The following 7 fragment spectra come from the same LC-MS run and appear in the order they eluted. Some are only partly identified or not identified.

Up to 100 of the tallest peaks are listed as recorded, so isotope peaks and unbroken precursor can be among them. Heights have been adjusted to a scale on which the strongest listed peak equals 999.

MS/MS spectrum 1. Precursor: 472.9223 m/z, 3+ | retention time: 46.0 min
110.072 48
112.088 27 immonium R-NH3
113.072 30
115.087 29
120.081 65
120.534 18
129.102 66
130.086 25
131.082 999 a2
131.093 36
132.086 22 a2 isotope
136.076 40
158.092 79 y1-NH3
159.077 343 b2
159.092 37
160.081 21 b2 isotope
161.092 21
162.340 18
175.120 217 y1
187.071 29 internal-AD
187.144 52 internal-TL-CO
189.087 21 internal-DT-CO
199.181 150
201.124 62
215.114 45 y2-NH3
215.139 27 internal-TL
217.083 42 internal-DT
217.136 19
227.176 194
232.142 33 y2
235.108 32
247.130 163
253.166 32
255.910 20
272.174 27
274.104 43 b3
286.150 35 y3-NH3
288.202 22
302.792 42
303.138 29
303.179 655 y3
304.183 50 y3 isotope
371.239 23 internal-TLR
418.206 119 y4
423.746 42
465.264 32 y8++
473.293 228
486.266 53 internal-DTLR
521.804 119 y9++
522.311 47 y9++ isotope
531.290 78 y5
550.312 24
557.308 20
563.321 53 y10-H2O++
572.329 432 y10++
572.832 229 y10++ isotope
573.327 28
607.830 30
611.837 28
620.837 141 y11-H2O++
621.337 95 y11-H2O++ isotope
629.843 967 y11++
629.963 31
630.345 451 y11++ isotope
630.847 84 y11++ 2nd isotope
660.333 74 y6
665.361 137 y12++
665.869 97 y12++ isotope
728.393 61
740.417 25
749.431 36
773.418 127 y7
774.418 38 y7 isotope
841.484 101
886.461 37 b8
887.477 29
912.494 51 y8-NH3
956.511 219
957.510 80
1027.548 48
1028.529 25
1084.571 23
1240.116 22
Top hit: SADTLRLELDAGR
P(correct): 99%
Bond coverage: 12 of 12
Specificity: one end was not made by the enzyme

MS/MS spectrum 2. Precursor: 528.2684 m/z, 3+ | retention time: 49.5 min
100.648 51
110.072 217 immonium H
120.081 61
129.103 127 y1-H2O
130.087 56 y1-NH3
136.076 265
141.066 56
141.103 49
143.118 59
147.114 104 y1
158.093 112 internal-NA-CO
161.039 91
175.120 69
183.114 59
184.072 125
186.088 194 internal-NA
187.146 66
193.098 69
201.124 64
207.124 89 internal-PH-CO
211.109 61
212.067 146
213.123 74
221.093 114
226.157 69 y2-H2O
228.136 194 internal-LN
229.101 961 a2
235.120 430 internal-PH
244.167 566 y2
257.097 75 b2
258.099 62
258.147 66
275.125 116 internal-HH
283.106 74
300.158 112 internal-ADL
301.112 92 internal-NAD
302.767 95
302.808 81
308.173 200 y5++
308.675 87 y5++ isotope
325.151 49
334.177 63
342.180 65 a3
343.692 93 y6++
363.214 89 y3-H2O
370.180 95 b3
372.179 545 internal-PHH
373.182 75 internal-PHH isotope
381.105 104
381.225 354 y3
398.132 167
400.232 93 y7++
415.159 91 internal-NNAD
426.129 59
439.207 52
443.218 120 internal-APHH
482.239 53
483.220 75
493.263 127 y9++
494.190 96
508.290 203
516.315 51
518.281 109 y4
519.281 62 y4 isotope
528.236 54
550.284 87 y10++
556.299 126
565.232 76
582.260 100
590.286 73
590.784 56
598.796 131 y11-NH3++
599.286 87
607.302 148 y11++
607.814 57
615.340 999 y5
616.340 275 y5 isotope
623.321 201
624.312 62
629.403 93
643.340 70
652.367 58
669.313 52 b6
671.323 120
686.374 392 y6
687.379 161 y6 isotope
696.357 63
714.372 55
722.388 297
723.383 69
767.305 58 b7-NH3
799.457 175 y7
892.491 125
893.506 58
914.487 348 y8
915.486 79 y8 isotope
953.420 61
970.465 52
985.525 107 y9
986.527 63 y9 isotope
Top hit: C(+39.99)LLNNADLAPHHPK
P(correct): 75%
Close rivals: something unlisted, probability 25%

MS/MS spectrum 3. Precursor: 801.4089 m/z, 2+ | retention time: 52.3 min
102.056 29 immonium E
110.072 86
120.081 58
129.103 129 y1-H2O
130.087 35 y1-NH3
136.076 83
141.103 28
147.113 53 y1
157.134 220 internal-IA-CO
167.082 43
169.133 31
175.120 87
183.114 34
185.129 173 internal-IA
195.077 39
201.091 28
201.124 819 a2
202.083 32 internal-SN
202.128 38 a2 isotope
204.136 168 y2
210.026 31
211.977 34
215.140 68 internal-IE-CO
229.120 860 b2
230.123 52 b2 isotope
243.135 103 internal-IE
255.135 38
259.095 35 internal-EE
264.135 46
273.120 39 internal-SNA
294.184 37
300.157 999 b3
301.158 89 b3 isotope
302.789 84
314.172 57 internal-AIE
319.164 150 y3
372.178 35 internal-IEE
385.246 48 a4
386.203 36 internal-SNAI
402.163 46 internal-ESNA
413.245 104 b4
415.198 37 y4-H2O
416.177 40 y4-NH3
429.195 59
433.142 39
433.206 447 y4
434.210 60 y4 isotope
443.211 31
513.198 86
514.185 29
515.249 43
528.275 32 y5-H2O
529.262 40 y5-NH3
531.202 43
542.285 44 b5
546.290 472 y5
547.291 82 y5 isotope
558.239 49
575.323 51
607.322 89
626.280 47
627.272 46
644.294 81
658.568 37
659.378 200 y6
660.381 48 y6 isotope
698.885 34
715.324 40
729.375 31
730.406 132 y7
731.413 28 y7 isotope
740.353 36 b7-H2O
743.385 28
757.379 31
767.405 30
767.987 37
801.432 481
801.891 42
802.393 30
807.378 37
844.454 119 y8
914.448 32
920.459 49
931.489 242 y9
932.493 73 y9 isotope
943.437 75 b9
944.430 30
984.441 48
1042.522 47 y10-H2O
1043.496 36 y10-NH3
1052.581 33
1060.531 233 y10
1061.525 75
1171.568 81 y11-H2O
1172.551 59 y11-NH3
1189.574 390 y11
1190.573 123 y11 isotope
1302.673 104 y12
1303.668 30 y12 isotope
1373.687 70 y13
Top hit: DIAIEESNAIINDGK
P(correct): 99%
Bond coverage: 13 of 14
Specificity: one end was not made by the enzyme

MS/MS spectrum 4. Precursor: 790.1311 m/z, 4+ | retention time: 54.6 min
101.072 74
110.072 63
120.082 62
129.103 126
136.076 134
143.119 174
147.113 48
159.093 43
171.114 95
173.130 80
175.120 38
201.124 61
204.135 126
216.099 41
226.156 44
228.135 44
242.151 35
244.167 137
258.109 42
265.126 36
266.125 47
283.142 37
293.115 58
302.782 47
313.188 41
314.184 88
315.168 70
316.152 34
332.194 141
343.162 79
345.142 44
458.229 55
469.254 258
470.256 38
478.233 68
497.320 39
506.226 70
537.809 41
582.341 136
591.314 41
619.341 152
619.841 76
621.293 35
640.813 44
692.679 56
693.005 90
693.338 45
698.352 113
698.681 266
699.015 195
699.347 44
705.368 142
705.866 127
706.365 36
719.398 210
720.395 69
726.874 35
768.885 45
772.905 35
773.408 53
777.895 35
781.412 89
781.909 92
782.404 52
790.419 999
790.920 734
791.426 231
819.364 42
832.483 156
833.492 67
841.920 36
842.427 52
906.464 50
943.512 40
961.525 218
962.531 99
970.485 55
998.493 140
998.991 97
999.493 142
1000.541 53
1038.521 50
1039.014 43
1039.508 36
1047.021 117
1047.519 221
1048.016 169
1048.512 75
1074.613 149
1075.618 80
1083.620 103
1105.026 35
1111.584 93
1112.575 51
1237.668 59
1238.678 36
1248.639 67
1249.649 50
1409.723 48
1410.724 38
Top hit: no reliable match

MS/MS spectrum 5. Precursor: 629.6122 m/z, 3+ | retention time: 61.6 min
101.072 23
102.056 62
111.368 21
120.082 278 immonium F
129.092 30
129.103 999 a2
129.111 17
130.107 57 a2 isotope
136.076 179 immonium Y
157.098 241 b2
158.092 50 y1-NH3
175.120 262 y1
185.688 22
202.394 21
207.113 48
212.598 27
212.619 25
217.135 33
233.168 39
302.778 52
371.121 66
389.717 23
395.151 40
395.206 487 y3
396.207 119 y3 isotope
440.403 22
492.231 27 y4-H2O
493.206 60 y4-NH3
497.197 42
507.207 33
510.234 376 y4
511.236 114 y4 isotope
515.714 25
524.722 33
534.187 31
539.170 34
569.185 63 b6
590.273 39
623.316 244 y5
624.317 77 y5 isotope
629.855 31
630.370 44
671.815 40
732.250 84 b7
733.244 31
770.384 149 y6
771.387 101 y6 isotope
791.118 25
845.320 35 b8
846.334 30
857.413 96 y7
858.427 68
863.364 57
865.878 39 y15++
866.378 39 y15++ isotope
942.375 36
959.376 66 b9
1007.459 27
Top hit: GVEGSDYINASFIDGYR with an aluminium ion in place of three protons (+23.958 Da); the site is not settled
P(correct): 45%
Close rivals: GVEGSDYINASFLDGYR plus an aluminium ion in place of three protons (+23.958 Da), site not determined, probability 45%

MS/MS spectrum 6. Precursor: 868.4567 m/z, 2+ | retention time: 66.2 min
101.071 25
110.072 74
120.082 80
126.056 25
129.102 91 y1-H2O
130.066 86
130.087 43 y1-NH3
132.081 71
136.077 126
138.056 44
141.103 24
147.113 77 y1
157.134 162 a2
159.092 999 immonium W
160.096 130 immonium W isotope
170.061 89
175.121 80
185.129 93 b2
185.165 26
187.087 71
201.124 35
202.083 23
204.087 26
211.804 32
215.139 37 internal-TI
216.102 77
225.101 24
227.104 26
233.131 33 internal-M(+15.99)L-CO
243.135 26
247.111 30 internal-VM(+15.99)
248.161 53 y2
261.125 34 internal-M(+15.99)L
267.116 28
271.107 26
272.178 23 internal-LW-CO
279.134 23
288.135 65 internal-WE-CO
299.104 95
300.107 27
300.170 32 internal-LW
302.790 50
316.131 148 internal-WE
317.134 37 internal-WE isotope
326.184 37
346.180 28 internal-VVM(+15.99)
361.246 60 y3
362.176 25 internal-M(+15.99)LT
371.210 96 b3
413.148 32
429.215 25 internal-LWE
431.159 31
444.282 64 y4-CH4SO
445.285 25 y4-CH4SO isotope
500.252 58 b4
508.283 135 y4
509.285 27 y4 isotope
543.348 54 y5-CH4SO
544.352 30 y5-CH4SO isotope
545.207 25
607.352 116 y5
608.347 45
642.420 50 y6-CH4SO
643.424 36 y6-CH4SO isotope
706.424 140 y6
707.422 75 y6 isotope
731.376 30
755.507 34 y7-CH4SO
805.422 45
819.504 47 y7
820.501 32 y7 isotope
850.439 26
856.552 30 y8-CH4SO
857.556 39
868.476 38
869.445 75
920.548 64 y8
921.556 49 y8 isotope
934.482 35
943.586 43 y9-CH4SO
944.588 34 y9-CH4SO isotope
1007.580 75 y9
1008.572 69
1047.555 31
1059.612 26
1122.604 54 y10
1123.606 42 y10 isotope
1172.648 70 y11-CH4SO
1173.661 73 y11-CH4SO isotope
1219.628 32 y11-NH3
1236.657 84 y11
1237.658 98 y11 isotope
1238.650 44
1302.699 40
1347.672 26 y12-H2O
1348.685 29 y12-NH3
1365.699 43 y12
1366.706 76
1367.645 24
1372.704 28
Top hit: ALWENN(+0.98)STIVVM(+15.99)LTK
P(correct): 75%
Close rivals: ALWEN(+0.98)NSTIVVM(+15.99)LTK, probability 25%

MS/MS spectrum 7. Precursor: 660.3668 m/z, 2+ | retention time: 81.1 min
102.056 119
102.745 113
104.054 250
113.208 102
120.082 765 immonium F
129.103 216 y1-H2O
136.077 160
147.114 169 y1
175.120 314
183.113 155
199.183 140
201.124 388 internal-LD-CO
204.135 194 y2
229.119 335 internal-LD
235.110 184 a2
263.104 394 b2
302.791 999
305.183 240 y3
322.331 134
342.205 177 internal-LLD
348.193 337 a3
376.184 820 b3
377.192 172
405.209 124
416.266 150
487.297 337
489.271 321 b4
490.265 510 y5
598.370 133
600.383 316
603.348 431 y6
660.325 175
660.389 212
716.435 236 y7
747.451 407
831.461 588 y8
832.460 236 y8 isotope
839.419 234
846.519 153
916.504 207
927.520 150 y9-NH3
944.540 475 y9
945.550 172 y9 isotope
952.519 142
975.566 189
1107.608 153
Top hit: (+27.99)-SFLLDLLNATGK
P(correct): 80%
Close rivals: S(+27.99)FLLDLLNATGK, probability 5%; something unlisted, probability 15%

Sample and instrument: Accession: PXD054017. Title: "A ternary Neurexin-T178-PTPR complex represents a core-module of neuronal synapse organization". The study's record names Mus musculus and Rattus norvegicus. Enzymatic digestion was performed using trypsin. For these spectra the fragmentation method was HCD.